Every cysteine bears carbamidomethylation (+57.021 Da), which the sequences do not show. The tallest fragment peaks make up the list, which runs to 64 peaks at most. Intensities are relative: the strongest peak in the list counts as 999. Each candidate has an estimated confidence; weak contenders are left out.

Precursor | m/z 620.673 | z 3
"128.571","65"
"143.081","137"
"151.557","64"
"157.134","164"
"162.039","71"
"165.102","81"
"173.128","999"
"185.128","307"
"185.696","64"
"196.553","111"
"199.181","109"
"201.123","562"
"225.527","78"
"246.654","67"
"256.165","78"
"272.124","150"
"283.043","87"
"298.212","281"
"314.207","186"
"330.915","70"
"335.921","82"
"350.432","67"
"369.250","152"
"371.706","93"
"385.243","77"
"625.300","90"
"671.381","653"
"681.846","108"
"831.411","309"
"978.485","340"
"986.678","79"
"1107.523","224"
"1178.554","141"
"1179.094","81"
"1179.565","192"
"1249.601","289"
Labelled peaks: 671.381 (y(6)), 831.411 (y(7)), 978.485 (y(8)), 1107.523 (y(9)), 1178.554 (y(10)), 1249.601 (y(11)), 625.300 (y(11)++), 681.846 (y(12)++), 201.123 (b(2)), 314.207 (b(3)), 385.243 (b(4)), 173.128 (a(2)), 143.081 (internal AA), 157.134 (internal LA-CO), 185.128 (internal LA), 256.165 (internal IAA), 272.124 (internal AAE), 298.212 (internal LLA), 369.250 (internal ALIA), 1179.565 (y(10) isotope)
Candidates, best first:
#1 SLLALIAAEFCPSSRPK (99%)
Chemical formula: C83H138N22O24S | Calculated mass: 1858.9975 Da | Bond coverage: 10 of 16 | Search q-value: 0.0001 | Organism: Sparus aurata

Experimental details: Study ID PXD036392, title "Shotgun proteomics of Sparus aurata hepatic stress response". The material is from Sparus aurata. Experimental condition: material: liver; trial: net handling; time: 45 days. The digestion used trypsin. MS used: Q Exactive.